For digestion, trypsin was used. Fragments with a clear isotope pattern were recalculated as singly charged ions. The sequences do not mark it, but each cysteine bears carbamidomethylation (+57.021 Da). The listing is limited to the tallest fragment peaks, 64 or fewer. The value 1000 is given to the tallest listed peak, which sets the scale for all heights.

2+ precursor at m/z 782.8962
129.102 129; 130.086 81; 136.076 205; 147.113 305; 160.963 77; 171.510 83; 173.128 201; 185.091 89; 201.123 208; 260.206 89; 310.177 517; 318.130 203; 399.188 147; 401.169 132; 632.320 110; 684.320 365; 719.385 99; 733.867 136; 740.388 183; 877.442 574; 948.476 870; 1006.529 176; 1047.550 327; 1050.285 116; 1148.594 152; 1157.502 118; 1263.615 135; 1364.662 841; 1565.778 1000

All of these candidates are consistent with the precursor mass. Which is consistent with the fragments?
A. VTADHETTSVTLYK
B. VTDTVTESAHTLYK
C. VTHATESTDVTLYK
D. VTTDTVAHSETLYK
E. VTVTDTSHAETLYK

Result: D, VTTDTVAHSETLYK. How many b and y ions match? 4 for A, 6 for B, 4 for C, 11 for D and 5 for E.

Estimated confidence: near certain
Ions assigned: 129.10 is y1-H2O; 130.09 is y1-NH3; 136.08 is imm. Y; 147.11 is y1; 173.13 is a2; 201.12 is b2; 310.18 is y2; 318.13 is int(TTD); 399.19 is b4-H2O; 632.32 is y11²⁺; 740.39 is y6; 877.44 is y7; 948.48 is y8; 1047.55 is y9; 1148.59 is y10; 1263.62 is y11; 1364.66 is y12